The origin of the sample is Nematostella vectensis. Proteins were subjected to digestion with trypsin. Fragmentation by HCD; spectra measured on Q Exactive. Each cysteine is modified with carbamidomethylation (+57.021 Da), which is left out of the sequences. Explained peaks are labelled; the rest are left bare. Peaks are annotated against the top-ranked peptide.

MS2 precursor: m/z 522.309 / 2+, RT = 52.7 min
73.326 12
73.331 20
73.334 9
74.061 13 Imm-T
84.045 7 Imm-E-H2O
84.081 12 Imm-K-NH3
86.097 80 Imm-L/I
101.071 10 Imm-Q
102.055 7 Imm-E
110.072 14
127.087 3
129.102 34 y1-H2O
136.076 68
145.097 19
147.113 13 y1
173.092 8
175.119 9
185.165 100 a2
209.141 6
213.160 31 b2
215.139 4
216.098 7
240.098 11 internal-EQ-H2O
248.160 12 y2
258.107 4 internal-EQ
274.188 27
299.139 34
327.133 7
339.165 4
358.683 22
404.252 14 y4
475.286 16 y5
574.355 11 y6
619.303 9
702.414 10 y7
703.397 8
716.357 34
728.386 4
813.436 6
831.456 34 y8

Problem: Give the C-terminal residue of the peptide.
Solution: Lysine, K.

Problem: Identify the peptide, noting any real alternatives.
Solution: VIEQVAGVTK, almost certain

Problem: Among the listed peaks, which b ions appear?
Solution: b2.